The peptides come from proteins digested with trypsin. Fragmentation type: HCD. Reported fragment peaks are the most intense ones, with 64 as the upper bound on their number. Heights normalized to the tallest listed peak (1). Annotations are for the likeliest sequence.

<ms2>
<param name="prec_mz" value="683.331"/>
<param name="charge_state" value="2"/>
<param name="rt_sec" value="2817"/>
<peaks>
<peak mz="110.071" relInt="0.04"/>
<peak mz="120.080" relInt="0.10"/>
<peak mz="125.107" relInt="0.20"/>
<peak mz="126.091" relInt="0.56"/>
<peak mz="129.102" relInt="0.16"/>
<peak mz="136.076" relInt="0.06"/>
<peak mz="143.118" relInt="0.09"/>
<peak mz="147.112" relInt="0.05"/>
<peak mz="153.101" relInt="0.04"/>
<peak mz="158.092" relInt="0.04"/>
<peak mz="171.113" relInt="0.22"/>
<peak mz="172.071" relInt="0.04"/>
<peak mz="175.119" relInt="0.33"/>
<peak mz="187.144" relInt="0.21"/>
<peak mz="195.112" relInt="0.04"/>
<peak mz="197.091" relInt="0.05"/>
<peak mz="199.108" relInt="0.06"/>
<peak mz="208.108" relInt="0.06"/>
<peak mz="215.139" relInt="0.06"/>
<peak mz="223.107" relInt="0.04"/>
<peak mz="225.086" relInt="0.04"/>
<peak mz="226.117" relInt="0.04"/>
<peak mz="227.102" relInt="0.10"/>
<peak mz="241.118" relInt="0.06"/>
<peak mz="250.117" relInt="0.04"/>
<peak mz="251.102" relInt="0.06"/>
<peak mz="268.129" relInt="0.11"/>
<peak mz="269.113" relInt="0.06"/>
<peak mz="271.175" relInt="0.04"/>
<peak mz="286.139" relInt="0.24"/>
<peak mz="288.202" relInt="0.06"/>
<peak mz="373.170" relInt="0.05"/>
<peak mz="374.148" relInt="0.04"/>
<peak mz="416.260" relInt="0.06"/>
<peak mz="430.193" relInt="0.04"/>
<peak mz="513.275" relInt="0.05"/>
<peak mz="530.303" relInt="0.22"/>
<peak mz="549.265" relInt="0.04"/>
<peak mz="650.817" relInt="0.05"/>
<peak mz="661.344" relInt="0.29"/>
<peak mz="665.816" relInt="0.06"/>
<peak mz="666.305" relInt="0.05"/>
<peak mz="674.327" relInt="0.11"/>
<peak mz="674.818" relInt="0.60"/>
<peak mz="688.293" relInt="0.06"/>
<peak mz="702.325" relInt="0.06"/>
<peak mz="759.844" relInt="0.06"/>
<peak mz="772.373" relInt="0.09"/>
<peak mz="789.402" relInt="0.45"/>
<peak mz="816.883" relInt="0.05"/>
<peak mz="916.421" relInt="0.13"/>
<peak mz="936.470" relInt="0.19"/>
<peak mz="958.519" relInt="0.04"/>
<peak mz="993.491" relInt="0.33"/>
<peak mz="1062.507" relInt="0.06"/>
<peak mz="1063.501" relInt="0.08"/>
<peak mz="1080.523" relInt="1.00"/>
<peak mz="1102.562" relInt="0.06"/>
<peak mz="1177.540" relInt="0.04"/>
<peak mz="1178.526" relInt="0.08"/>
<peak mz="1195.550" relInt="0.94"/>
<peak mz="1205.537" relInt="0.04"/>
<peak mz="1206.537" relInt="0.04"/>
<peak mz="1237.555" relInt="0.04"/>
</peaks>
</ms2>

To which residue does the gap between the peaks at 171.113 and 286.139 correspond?
The distance between the peaks is 115.026, which fits the residue mass of aspartate (D), 115.027.

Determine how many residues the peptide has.
It contains 11 residues.

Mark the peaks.
175.119: y(1) +R | 288.202: y(2) +L | 416.260: y(3) +Q | 530.303: y(4) +N | 661.344: y(5) +M | 789.402: y(6) +Q | 936.470: y(7) +F | 993.491: y(8) +G | 1080.523: y(9) +S | 1195.550: y(10) +D | 171.113: b(1) +[+42.0106]-K | 286.139: b(2) +D | 373.170: b(3) +S | 430.193: b(4) +G | 158.092: y(1)-NH3 | 271.175: y(2)-NH3 | 513.275: y(4)-NH3 | 772.373: y(6)-NH3 | 1062.507: y(9)-H2O | 1063.501: y(9)-NH3 | 1177.540: y(10)-H2O | 1178.526: y(10)-NH3 | 268.129: b(2)-H2O | 269.113: b(2)-NH3 | 688.293: b(6)-NH3 | 143.118: a(1) | 674.327: parent-H2O++ | 674.818: parent-NH3++ | 374.148: int. QMN | 120.080: F immonium

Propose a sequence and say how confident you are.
{"[+42.0106]-KDSGFQMNQLR": "secure"}

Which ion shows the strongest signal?
For m/z 1080.523, the assignment is y(9): the last 9 residues (SGFQMNQLR), charge 1+.

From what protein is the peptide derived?
Serotransferrin (TF, P02787), residues 122 to 132.